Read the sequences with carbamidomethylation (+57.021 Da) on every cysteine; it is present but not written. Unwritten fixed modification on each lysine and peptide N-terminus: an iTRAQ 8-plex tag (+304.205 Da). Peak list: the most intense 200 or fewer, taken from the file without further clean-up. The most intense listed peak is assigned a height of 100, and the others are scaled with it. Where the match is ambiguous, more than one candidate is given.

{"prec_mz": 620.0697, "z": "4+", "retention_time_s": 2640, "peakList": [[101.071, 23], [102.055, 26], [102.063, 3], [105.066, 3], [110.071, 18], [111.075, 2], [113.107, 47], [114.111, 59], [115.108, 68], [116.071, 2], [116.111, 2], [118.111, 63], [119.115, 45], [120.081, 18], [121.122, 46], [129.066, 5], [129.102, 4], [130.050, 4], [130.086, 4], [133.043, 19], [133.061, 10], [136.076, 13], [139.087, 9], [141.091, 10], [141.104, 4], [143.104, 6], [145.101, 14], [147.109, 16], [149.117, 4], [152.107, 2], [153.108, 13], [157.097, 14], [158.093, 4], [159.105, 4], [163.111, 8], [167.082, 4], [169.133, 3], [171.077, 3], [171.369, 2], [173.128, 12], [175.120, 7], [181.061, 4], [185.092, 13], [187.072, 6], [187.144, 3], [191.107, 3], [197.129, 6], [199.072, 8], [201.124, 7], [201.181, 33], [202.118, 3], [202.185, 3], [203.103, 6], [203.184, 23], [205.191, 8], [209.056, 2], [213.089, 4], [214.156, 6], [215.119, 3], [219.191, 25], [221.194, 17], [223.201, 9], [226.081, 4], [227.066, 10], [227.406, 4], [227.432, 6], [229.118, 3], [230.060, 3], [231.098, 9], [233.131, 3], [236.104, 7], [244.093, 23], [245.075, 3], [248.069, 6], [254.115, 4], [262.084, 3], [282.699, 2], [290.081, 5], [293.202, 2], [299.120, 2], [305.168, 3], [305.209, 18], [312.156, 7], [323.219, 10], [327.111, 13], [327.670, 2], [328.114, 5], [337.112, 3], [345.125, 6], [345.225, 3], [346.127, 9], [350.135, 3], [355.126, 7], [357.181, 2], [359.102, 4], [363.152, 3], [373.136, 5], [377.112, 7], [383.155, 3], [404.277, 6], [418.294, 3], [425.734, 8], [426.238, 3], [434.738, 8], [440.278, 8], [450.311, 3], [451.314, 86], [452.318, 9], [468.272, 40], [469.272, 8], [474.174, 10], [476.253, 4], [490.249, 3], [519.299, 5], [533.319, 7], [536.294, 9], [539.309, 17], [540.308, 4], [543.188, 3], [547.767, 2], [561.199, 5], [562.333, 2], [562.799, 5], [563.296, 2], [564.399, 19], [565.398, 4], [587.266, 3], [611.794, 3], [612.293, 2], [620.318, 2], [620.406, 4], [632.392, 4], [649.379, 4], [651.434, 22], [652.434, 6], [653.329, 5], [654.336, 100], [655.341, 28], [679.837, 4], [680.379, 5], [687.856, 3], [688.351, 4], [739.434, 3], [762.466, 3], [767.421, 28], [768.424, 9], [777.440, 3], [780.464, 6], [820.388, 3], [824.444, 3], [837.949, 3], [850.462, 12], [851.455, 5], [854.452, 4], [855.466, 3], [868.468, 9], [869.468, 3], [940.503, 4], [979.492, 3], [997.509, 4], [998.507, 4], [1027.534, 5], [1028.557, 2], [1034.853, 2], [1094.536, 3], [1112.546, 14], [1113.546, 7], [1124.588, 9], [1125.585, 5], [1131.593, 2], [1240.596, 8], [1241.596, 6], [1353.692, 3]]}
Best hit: YADLTEDQLPSCESLK
Assignment confidence: firm, 99%
Also possible: none close
Mods: only the fixed ones | Calculated monoisotopic mass: 2476.2617 Da | Mass error: -4.8 ppm | Share of listed intensity explained: 56% | Bond coverage: 14 of 15 | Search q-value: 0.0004 | Measured neutral mass: 2476.250 Da | Order taken from the database: C12-E13
Assigned peaks: 654.34 b3+, 451.31 y1+, 115.11 reporter, 118.11 reporter, 114.11 reporter, 113.11 reporter, 121.12 reporter, 119.12 reporter, 468.27 b1+, 767.42 b4+, 655.34 b3+ M+1, 102.06 immonium E, 101.07 immonium Q, 651.43 y3+, 133.04 immonium C(cam), 564.40 y2+, 305.21 whole tag, 539.31 b2+, 1112.55 b7+, 136.08 immonium Y, 850.46 b5-H2O+, 1124.59 y7+, 452.32 y1+ M+1, 768.42 b4+ M+1, 868.47 b5+, 440.28 a1+, 1240.60 b8+, 469.27 b1+ M+1, 355.13 EDQ-H2O internal, 1113.55 b7+ M+1, 377.11 SCE internal, 1241.60 b8+ M+1, 652.43 y3+ M+1, 1125.59 y7+ M+1, 373.14 EDQ internal, 562.80 y7++, 1027.53 y6+, 561.20 PSCES internal, 997.51 b6+, 940.50 y5+, 540.31 b2+ M+1, 998.51 b6+ M+1, 359.10 SCE-H2O internal, 565.40 y2+ M+1, 1094.54 b7-H2O+, 869.47 b5+ M+1, 762.47 y4-H2O+, 979.49 b6-H2O+, 563.30 y7++ M+1, 282.70 y2++, 116.11 reporter

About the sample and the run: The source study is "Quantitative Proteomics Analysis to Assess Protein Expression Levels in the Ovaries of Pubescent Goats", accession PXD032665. Sample from Capra hircus. The sample: strain: Anhui white goat; material: ovary; itraq mix: prepubertal and pubertal ovaries. The proteins were cleaved with trypsin. Instrument | Q Exactive HF.